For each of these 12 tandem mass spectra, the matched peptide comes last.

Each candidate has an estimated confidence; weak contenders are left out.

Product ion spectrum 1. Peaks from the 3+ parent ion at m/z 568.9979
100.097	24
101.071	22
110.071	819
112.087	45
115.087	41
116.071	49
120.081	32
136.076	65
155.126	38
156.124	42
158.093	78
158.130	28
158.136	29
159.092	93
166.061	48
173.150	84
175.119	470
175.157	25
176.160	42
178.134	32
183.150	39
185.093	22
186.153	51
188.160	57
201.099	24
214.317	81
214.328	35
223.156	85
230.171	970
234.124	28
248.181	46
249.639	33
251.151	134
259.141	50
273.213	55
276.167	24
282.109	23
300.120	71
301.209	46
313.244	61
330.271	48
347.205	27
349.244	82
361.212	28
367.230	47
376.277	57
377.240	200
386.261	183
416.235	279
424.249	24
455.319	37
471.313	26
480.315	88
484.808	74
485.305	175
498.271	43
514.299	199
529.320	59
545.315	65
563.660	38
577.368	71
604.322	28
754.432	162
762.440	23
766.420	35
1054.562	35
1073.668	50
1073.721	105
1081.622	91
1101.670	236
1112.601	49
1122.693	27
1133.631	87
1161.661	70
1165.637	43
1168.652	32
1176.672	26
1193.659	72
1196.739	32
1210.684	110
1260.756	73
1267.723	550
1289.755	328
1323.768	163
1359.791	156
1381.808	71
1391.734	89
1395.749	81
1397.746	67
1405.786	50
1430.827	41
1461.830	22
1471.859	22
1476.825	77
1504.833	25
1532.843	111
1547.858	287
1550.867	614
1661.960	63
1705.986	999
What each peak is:
112.087: imm(R-NH3)
158.093: y1-NH3
159.092: imm(W)
175.119: y1
230.171: cleaved tag
259.141: y2-NH3
273.213: a1
276.167: y2
301.209: b1
347.205: y3
416.235: b2
529.320: b3
604.322: y5
1073.668: a6
1101.670: b6
1176.672: y8
1289.755: y9
Potential peptides:
1. [TMT6plex]-ADINTK[TMT6plex]WAATR (very high, 99%)
Precursor error: -0.3 ppm
Species: Homo sapiens
Stretches of unproven order: N4-K6, W7-A8

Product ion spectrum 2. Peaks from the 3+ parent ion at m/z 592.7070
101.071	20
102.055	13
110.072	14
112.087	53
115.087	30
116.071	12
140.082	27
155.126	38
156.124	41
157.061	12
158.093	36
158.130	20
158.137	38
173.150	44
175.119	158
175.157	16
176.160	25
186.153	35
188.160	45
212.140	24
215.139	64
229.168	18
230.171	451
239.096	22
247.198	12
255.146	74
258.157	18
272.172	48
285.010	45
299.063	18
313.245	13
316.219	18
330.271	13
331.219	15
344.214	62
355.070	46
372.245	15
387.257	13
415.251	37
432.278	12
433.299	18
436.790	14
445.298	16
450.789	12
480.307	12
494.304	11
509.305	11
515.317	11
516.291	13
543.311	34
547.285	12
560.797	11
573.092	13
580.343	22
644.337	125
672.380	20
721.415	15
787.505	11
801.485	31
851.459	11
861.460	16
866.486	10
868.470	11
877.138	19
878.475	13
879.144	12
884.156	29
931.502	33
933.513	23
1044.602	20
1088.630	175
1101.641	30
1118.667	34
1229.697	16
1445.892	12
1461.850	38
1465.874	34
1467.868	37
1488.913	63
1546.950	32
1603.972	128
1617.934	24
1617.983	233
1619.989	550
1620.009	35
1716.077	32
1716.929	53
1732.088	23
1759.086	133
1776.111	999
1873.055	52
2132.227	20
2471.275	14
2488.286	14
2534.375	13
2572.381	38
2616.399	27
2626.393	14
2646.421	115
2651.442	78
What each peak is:
112.087: imm(R-NH3)
158.093: y1-NH3
175.119: y1
230.171: cleaved tag
331.219: b1
509.305: y8^2
516.291: y5
1088.630: y9
1445.892: y10
1488.913: b9
1776.111: precursor
Potential peptides:
1. [TMT6plex]-TK[TMT6plex]AGSK[TMT6plex]GGNLR (high, 90%)
Precursor error: +0.3 ppm
Species: Homo sapiens
Stretches of unproven order: G4-K6, G7-N9

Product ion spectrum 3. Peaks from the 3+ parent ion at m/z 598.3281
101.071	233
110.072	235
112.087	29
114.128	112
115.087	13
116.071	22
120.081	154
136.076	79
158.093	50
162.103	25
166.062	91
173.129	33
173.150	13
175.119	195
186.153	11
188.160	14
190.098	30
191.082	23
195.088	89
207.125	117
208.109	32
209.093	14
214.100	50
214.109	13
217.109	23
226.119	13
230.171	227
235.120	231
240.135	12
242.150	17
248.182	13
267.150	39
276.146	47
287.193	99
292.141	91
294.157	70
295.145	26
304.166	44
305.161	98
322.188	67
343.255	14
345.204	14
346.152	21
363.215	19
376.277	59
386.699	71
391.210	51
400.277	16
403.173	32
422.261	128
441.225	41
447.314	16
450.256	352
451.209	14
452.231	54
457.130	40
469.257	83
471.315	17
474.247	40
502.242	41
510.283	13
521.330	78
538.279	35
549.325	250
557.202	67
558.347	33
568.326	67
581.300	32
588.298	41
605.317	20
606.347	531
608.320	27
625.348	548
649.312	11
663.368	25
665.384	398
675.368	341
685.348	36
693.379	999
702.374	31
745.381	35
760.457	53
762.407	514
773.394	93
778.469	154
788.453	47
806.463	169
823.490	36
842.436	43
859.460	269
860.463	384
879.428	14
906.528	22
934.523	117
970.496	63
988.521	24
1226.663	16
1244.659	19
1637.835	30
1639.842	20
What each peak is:
101.071: imm(Q)
110.072: imm(H)
112.087: imm(R-NH3)
120.081: imm(F)
136.076: imm(Y)
158.093: y1-NH3
175.119: y1
195.088: internal HG
207.125: internal PH-CO
226.119: internal QP
230.171: cleaved tag
235.120: internal PH
242.150: internal IQ
267.150: internal FF-CO
287.193: b1
292.141: internal PHG
294.157: internal HGV
295.145: internal FF
304.166: internal GVF
305.161: y2-NH3
322.188: y2
391.210: internal PHGV
422.261: a2
441.225: internal HGVF
450.256: b2
452.231: y3-NH3
469.257: y3
521.330: a3
538.279: internal PHGVF
549.325: b3
568.326: y4
606.347: b4
608.320: y5-NH3
625.348: y5
663.368: y12-H2O^2
665.384: a5
675.368: b5-H2O
685.348: internal PHGVFF
693.379: b5
745.381: y6-NH3
762.407: y6
778.469: a6
788.453: b6-H2O
806.463: b6
842.436: y7-NH3
859.460: y7
906.528: a7
934.523: b7
970.496: y8-NH3
1244.659: y11
Potential peptides:
1. [TMT6plex]-GYVGSIQPHGVFFR (very high, 99%)
Precursor error: +0.1 ppm
Species: Homo sapiens
Stretches of unproven order: none

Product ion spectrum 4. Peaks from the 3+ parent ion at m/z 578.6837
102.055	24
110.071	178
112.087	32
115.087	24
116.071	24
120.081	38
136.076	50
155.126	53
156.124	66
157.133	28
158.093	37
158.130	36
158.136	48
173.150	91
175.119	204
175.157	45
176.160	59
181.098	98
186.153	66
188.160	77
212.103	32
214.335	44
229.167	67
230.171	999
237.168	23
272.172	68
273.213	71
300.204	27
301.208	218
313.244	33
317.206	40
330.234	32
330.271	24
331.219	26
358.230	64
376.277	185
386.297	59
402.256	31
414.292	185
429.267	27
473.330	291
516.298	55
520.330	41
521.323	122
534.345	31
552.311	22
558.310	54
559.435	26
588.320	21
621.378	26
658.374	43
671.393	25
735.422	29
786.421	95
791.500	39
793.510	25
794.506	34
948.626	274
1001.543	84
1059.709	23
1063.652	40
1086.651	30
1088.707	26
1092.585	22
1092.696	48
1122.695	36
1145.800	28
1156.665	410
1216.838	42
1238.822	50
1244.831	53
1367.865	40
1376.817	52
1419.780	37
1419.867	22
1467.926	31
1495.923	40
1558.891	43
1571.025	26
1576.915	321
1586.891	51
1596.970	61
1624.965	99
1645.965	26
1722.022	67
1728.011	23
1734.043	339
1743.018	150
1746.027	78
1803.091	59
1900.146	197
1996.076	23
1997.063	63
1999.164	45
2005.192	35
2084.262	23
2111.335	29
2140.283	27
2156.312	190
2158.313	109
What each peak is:
102.055: imm(E)
230.171: cleaved tag
330.234: a1
358.230: b1
376.277: y1
429.267: b2
534.345: y3
558.310: b3
671.393: b4
786.421: b5
948.626: y5
1063.652: y6
1376.817: y9
1734.043: precursor
Potential peptides:
1. [TMT6plex]-QAELDGK[TMT6plex]SAK[TMT6plex] (high, 90%)
Precursor error: +0.0 ppm
Species: Homo sapiens
Stretches of unproven order: G6-K7, S8-A9

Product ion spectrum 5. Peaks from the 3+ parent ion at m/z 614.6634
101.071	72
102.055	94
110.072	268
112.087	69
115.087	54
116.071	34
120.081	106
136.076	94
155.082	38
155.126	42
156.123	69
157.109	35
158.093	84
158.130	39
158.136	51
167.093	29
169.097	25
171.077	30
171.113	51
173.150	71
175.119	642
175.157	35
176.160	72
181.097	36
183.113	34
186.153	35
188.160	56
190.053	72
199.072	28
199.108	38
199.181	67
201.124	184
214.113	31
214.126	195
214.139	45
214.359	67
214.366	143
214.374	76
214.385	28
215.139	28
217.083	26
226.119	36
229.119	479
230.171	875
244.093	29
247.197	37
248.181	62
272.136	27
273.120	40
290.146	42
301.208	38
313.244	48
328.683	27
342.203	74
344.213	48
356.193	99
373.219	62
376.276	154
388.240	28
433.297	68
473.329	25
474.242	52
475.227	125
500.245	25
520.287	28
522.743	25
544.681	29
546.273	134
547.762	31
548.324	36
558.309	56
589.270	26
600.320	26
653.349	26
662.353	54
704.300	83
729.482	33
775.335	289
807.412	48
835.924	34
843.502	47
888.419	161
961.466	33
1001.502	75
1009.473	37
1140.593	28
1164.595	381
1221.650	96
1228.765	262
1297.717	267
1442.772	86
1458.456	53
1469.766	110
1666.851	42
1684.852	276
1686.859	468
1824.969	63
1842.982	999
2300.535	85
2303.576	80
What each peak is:
112.087: imm(R-NH3)
120.081: imm(F)
157.109: y1-H2O
158.093: y1-NH3
175.119: y1
230.171: cleaved tag
344.213: b1
356.193: y3-NH3
373.219: y3
520.287: y4
546.273: b3
1221.650: b8
1469.766: b10
Potential peptides:
1. [TMT6plex]-NSDSGSSK[TMT6plex]TFPTR (high, 90%)
Precursor error: -0.1 ppm
Species: Homo sapiens
Stretches of unproven order: S2-D3, S4-K8, P11-T12

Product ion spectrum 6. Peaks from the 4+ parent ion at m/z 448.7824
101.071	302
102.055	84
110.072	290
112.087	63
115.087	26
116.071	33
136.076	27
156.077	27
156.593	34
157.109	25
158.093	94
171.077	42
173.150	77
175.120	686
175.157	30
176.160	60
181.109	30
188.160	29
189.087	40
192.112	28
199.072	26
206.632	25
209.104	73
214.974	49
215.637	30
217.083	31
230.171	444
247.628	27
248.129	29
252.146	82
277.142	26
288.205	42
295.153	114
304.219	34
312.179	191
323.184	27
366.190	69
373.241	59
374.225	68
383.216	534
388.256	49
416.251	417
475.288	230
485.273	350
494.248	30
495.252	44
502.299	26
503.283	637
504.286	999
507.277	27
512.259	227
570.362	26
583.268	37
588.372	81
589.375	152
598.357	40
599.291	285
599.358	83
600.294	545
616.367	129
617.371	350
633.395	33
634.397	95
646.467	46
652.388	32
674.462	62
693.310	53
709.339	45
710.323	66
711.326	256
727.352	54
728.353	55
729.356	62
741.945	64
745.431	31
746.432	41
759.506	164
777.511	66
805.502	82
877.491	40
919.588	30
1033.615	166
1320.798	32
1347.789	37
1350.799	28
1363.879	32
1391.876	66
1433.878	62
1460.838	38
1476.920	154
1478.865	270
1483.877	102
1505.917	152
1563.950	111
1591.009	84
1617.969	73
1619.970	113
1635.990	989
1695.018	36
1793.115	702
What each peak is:
112.087: imm(R-NH3)
157.109: y1-H2O
158.093: y1-NH3
175.120: y1
230.171: cleaved tag
288.205: y2
646.467: a2
674.462: b2
759.506: y4
777.511: a3
805.502: b3
1033.615: b5
Potential peptides:
1. [TMT6plex]-SK[TMT6plex]MIDK[TMT6plex]NLR (high, 90%)
Precursor error: -0.2 ppm
Species: Homo sapiens
Stretches of unproven order: S1-K2, I4-D5, K6-N7

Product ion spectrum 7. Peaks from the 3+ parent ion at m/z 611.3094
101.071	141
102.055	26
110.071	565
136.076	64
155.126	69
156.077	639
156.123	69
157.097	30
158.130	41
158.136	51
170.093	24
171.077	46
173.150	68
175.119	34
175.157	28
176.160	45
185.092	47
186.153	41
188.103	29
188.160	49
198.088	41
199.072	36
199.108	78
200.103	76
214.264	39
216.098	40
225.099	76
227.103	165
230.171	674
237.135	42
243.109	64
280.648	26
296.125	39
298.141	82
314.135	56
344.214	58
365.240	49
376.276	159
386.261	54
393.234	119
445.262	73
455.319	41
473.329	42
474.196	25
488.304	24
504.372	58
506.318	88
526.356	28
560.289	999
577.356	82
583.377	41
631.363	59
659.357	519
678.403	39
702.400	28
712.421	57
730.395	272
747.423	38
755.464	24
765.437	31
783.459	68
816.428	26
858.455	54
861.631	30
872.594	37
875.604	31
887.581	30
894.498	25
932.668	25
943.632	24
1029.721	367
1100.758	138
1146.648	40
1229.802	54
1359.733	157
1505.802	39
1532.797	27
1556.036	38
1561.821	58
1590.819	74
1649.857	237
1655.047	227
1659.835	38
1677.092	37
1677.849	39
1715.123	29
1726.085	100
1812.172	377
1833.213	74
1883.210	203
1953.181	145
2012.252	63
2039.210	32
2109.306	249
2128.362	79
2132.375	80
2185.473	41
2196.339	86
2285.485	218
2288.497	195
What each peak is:
101.071: imm(Q)
110.071: imm(H)
136.076: imm(Y)
156.077: y1
225.099: y2-H2O
230.171: cleaved tag
243.109: y2
365.240: a1
393.234: b1
474.196: y5
488.304: b2-H2O
506.318: b2
577.356: b3
678.403: b4
747.423: b5-H2O
765.437: b5
1146.648: b8
1532.797: b12
1659.835: b14-NH3
Potential peptides:
1. [TMT6plex]-YLATSQPRPDSSGSH (very high, 99%)
Precursor error: +0.0 ppm
Species: Homo sapiens
Stretches of unproven order: Q6-R8, P9-D10

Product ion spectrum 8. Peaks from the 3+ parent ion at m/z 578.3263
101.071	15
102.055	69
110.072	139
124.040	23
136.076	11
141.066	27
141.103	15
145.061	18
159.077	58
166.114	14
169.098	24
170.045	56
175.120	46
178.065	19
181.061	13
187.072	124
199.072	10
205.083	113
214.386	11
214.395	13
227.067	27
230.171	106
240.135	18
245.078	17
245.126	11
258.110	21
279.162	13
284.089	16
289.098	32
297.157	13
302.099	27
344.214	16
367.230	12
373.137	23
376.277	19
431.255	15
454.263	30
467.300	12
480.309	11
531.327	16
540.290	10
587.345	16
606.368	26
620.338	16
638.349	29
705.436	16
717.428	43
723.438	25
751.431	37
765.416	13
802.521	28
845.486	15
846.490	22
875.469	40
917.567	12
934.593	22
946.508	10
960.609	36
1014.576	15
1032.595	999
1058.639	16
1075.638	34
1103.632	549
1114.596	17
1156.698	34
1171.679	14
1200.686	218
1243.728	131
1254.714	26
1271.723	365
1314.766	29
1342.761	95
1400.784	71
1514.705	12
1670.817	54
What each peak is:
101.071: imm(Q)
110.072: imm(H)
175.120: y1
230.171: cleaved tag
245.126: y2-NH3
367.230: b1
454.263: b2
531.327: y5
620.338: b4-H2O
638.349: b4
717.428: y7
723.438: a5
751.431: b5
845.486: y8
Potential peptides:
1. [TMT6plex]-HSPSIHQSVVAVSR (high, 90%)
Precursor error: -0.7 ppm
Species: Homo sapiens
Stretches of unproven order: P3-S4, S8-V9, V10-S13

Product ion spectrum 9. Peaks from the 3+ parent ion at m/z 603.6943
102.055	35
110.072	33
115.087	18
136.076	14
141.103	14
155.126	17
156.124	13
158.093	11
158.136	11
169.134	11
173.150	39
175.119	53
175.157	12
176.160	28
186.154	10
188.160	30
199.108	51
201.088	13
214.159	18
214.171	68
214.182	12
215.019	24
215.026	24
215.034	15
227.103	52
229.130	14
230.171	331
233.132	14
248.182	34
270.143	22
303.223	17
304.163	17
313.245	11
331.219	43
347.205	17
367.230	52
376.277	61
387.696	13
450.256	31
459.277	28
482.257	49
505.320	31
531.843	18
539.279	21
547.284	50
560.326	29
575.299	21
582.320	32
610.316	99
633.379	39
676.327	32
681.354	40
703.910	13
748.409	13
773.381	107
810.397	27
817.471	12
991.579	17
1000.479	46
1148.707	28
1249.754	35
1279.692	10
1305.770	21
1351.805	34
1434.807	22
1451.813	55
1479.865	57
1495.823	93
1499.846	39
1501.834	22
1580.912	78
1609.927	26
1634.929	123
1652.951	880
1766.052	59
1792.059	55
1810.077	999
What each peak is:
102.055: imm(E)
230.171: cleaved tag
303.223: a1
331.219: b1
376.277: y1
459.277: b2
505.320: y2
560.326: b3
633.379: y3
748.409: b5
1148.707: y6
1249.754: y7
Potential peptides:
1. [TMT6plex]-TQTTSAK[TMT6plex]QEK[TMT6plex] (high, 90%)
Precursor error: -0.1 ppm
Species: Homo sapiens
Stretches of unproven order: A6-K7

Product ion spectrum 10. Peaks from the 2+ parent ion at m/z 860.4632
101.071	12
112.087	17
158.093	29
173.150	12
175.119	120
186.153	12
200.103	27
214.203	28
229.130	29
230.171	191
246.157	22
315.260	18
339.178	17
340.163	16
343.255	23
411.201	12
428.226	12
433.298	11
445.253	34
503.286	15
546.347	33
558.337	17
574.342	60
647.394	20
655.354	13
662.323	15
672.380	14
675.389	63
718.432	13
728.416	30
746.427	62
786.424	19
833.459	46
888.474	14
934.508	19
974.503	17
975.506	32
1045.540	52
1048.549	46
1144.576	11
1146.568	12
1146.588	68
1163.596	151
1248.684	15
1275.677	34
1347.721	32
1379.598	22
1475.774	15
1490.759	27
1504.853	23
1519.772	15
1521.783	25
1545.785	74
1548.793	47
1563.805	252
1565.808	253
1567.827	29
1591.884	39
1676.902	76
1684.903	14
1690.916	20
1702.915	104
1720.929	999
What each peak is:
101.071: imm(Q)
112.087: imm(R-NH3)
158.093: y1-NH3
175.119: y1
229.130: y2-NH3
230.171: cleaved tag
246.157: y2
428.226: y4-NH3
445.253: y4
546.347: a3
558.337: y5
574.342: b3
647.394: a4
655.354: y6-NH3
672.380: y6
675.389: b4
718.432: a5
728.416: b5-H2O
746.427: b5
786.424: y7
833.459: b6
934.508: b7
974.503: y9
1045.540: y10
1048.549: b8
1144.576: b9-H2O
1146.588: y11
1275.677: b10
Potential peptides:
1. [Acetyl]-SSK[TMT6plex]TASTNNIAQAR (very high, 99%)
Precursor error: +0.3 ppm
Species: Homo sapiens
Stretches of unproven order: S1-K3, A11-Q12

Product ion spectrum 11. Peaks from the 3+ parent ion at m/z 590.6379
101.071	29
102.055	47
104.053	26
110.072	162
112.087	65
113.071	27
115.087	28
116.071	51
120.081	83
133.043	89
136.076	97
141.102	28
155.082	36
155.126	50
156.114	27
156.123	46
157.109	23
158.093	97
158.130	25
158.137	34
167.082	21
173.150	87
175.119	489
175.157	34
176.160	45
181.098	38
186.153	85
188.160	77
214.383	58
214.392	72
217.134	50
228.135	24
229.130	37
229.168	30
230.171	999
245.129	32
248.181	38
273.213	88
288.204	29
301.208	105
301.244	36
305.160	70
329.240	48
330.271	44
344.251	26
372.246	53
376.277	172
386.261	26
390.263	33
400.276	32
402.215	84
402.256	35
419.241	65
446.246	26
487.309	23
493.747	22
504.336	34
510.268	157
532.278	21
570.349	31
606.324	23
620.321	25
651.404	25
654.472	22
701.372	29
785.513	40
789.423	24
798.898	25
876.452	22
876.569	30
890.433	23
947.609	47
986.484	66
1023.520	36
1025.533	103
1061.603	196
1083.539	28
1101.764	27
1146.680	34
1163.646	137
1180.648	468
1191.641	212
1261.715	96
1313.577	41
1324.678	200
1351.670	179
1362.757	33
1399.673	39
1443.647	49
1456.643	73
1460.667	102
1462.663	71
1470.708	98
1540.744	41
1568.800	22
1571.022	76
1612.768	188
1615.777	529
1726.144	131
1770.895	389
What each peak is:
104.053: imm(M)
112.087: imm(R-NH3)
120.081: imm(F)
133.043: imm(C(cam))
157.109: y1-H2O
158.093: y1-NH3
175.119: y1
230.171: cleaved tag
273.213: a1
301.208: b1
305.160: y2-NH3
344.251: a2
372.246: b2
402.215: y3-NH3
419.241: y3
532.278: b3
1163.646: a8
1191.641: b8
1351.670: b9
Potential peptides:
1. [TMT6plex]-AAC[Carbamidomethyl]GK[TMT6plex]GGMC[Carbamidomethyl]PFR (very high, 99%)
Precursor error: -1.2 ppm
Species: Homo sapiens
Stretches of unproven order: G4-M8, P10-F11

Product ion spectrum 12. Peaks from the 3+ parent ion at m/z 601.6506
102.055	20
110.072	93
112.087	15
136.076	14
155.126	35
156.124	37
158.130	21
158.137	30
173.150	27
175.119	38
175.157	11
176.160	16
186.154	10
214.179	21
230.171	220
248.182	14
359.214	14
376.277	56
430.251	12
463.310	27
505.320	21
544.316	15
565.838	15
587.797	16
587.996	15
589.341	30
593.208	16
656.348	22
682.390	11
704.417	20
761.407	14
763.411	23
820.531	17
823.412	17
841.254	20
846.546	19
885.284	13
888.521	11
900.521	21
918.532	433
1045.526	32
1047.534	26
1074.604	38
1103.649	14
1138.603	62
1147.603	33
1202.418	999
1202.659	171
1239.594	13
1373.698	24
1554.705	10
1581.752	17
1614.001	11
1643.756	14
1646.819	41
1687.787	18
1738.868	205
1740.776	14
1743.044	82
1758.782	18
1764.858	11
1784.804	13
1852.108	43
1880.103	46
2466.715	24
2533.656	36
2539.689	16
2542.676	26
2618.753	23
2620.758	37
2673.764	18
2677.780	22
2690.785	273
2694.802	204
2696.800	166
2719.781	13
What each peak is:
102.055: imm(E)
112.087: imm(R-NH3)
230.171: cleaved tag
376.277: y1
430.251: b2
505.320: y2
656.348: b4
763.411: y4
1147.603: y7
1373.698: y9
Potential peptides:
1. [TMT6plex]-AEPEPMREEEK[TMT6plex] (high, 90%)
Precursor error: +0.8 ppm
Species: Homo sapiens
Stretches of unproven order: A1-E2, P3-E4, P5-R7

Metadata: Source species: Homo sapiens. Enzyme: trypsin. The instrument was Q Exactive HF-X. Multiply charged fragments may be listed at their singly charged m/z, since the data were charge-deconvoluted.